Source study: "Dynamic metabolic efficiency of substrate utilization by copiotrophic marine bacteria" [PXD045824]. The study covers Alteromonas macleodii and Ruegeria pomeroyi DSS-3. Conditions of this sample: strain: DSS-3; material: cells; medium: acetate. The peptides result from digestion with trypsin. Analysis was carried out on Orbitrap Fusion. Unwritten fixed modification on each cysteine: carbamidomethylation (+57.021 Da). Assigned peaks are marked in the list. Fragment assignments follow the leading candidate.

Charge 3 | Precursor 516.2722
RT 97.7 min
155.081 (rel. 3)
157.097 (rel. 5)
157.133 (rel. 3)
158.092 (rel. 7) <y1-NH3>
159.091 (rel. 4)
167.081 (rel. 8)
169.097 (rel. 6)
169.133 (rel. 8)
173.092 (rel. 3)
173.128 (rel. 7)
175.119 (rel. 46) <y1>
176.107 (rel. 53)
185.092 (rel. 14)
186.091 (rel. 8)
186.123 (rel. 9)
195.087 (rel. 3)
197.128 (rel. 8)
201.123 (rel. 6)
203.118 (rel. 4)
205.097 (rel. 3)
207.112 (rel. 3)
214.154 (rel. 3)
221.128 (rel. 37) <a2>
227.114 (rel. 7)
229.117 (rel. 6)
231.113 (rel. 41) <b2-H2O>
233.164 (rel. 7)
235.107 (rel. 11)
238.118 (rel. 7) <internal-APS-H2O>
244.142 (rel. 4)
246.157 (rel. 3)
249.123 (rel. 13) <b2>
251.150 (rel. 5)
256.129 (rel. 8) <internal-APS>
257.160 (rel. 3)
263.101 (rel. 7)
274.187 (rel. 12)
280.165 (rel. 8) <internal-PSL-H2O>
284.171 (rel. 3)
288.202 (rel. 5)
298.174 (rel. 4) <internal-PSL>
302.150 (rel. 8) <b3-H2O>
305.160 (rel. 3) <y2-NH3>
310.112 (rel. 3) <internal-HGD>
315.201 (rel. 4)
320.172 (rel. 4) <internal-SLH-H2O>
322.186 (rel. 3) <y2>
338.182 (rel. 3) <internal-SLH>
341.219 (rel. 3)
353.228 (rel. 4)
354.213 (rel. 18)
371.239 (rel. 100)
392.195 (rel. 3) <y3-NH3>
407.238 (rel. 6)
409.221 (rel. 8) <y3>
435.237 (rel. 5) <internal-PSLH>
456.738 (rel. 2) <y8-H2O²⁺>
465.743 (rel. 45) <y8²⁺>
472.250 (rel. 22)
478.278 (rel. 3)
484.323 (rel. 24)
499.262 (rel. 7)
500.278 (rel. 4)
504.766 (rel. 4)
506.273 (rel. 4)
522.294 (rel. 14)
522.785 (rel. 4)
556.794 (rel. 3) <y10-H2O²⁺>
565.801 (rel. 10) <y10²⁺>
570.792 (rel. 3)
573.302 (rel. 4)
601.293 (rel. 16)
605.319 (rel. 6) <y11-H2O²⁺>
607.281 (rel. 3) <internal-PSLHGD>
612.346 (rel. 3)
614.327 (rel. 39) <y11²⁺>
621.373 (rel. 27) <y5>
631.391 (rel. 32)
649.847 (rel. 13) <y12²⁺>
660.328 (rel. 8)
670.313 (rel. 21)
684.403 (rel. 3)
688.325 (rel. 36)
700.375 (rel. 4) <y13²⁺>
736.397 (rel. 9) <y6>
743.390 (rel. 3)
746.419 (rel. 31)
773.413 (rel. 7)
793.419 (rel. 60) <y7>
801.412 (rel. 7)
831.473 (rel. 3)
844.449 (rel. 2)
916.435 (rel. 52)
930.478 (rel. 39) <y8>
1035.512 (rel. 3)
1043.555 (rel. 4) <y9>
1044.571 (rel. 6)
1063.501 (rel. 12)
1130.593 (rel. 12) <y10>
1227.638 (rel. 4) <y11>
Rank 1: FTAPSLHGDVLSFR
Confidence: firm, 99%
Lower-ranked matches: -
Modified residues: none; Precursor error: +0.5 ppm; Taxon: Ruegeria pomeroyi
Further peaks fit a co-eluting peptide: SRIDESLDFIPVR (3+, m/z 516.28): b2 244.142, y2 274.187, y3 371.239, b4 472.250, y4 484.323, b5 601.293, y5 631.391, b6 688.325, y6 746.419, b7 801.412, b8 916.435, b9 1063.501